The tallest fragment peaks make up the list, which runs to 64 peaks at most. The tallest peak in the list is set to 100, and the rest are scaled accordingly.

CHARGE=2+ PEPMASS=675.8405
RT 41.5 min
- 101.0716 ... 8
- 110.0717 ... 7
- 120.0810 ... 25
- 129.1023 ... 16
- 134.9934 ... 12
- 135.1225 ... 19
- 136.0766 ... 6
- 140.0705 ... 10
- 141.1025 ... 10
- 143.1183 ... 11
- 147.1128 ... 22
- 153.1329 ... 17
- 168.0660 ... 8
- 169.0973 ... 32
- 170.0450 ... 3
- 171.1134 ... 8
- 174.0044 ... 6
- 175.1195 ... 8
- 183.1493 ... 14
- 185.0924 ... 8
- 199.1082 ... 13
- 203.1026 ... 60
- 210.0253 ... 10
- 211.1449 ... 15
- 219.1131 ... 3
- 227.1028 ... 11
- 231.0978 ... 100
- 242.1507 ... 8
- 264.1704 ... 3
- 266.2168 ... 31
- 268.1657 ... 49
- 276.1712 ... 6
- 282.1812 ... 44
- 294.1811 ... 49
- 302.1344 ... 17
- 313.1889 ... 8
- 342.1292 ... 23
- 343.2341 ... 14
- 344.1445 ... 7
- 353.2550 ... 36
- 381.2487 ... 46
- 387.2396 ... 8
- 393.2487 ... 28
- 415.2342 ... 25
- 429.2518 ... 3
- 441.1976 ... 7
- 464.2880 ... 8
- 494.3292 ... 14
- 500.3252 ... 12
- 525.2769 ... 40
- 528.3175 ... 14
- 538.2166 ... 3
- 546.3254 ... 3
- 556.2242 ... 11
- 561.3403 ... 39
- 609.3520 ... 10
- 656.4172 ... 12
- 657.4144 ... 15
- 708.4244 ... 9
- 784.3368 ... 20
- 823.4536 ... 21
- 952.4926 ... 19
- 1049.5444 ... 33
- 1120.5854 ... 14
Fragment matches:
153.1329  y1
266.2168  y2
381.2487  y3
494.3292  y4
609.3520  y5
708.4244  y6
823.4536  y7
952.4926  y8
1049.5444  y9
525.2769  y9++
1120.5854  y10
231.0978  b2
302.1344  b3
135.1225  y1-H2O
203.1026  a2
342.1292  internal PED
344.1445  internal EDV
441.1976  internal PEDV
556.2242  internal PEDVD
Proposed peptide: TEAPEDVDLDLK(+6)
Estimated confidence: 99%
PTMs: a heavy SILAC label on K12; Theoretical neutral mass: 1349.6658 Da; Intensity explained: 42%; Bond coverage: 10 of 11; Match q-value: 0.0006; Neutral mass: 1349.666 Da

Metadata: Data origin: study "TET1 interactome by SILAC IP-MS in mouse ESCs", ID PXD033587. Source organism: Mus musculus. Sample details: material: embryonic stem cells; silac mix: Tet1 FLAG IP (light) vs empty vector IP (heavy). Proteolysis: trypsin. Mass spectrometer LTQ Orbitrap Velos, fragmentation HCD.